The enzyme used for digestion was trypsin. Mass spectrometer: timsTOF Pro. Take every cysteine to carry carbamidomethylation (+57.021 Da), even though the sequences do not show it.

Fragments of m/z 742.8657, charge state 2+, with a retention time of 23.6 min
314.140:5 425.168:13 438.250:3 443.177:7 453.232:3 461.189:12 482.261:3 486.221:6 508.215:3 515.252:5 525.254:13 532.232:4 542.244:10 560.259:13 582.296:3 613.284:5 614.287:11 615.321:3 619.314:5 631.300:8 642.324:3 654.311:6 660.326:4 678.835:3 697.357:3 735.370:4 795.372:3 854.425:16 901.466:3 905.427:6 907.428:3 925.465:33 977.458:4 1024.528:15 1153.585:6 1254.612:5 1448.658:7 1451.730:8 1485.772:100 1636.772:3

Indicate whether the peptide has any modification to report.
No, none to report.

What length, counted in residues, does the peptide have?
It contains 13 residues.

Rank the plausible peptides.
1. ETTEVALSESQYK | confident

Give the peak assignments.
b3-H2O+ = 314.14; b4-H2O+ = 443.18; b4+ = 461.19; b5-H2O+ = 542.24; b5+ = 560.26; b6-H2O+ = 613.28; b6+ = 631.30; y5+ = 654.31; y7+ = 854.43; y8+ = 925.47; y9+ = 1024.53; y10+ = 1153.59; y11+ = 1254.61